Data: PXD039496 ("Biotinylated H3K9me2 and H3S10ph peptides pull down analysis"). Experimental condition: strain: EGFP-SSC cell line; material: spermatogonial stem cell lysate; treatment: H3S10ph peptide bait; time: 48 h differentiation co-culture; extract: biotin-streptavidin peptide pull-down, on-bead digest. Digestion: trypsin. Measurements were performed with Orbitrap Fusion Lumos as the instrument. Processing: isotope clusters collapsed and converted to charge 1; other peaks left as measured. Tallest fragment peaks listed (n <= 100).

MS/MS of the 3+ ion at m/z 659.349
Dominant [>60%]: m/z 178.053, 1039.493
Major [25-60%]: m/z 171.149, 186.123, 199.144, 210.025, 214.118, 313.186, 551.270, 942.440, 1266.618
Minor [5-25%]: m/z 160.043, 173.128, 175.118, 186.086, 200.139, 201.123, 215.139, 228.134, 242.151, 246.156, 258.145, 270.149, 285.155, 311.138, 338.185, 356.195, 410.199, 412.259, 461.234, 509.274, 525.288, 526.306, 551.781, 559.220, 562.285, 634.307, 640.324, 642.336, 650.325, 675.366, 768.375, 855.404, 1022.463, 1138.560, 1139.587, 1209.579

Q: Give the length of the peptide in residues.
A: Number of residues: 19.

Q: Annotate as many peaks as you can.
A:
mz,ion
171.149,a2
175.118,y1
186.086,int. AN
186.123,int. VN-CO
199.144,b2
200.139,int. NL-CO
214.118,int. VN
228.134,int. NL
242.151,int. LGA
285.155,int. NVA
313.186,b3
356.195,int. ANLG
412.259,b4
525.288,y4
640.324,y5
768.375,y6
855.404,y7
942.440,y8
1022.463,y9-NH3
1039.493,y9
1138.560,y10
1266.618,y12

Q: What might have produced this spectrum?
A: VVNVANLGAVPSSQDNVHR (99%)

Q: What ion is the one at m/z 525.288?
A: Ion y4 is the peak at m/z 525.288: the last 4 residues (NVHR), charge 1+.

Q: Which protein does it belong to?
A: AP-3 complex subunit beta-1 (Ap3b1, Q9Z1T1), residues 1037 to 1055.